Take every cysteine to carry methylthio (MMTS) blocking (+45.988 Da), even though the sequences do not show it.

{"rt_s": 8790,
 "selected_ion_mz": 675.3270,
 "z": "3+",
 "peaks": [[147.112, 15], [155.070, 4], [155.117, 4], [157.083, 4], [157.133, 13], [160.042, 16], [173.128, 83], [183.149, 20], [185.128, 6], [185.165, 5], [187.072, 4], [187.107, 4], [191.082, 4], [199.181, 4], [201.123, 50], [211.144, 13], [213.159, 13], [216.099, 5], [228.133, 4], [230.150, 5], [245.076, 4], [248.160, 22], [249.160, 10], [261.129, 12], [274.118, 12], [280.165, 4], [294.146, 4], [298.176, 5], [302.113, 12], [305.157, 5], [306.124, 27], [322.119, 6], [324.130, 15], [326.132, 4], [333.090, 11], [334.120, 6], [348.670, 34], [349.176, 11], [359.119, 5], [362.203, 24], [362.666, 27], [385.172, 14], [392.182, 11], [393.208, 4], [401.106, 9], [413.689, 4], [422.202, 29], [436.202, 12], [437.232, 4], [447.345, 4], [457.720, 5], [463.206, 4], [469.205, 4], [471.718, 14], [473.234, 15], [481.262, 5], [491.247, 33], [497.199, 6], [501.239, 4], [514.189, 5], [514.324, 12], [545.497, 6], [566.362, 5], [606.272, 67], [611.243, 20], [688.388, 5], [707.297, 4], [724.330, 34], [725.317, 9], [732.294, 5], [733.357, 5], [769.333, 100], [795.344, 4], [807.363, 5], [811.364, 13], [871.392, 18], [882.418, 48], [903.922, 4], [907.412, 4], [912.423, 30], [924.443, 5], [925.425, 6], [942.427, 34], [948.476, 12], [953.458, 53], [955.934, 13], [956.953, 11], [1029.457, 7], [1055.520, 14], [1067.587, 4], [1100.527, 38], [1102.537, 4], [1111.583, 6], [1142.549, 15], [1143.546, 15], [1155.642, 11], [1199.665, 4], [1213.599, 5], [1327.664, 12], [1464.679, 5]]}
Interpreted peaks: 147.112 (y1) | 248.160 (y2) | 362.203 (y3) | 491.247 (y4) | 606.272 (y5) | 769.333 (y6) | 385.172 (y6^2) | 882.418 (y7) | 953.458 (y8) | 1100.527 (y9) | 1213.599 (y10) | 1327.664 (y11) | 807.363 (y13^2) | 912.423 (y15^2) | 955.934 (y16^2) | 201.123 (b2) | 298.176 (b3) | 811.364 (b7) | 924.443 (b8) | 1142.549 (b10) | 230.150 (y2-18) | 473.234 (y4-18) | 903.922 (y15-17^2) | 280.165 (b3-18) | 907.412 (b8-17) | 173.128 (a2) | 157.133 (int. AL-28) | 183.149 (int. PL-28) | 185.128 (int. AL) | 211.144 (int. PL) | 216.099 (int. NT) | 228.133 (int. NL) | 245.076 (int. DE) | 359.119 (int. DEN) | 392.182 (int. LYD) | 401.106 (int. CHN) | 497.199 (int. PLCH) | 514.189 (int. LCHN) | 611.243 (int. PLCHN) | 724.330 (int. PLCHNL) | 1143.546 (b10 iso1)
Leading candidate: ISPLCHNLFALYDENTK
Chance of being right: 99%
Modified residues: only the fixed ones; Formula: C90H138N22O27S2; Monoisotopic mass: 2022.9543 Da; Explained intensity: 61%; Bonds covered: 15 of 16; Protein: Tyrosine-protein kinase JAK1 (JAK1, P23458); Position in protein: 70-86; Neutral mass: 2022.959 Da; Order not fixed by the main ion series: C5-H6

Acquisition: The sample analysed here came from Homo sapiens. Sample details: strain: HEK293T; material: cells (anti-FLAG immunoprecipitate); time: 48 h after transfection; extract: glycine eluate, trypsin digest. Peptides were generated by digestion with trypsin. The instrument in this experiment was Q Exactive; ions were fragmented by HCD.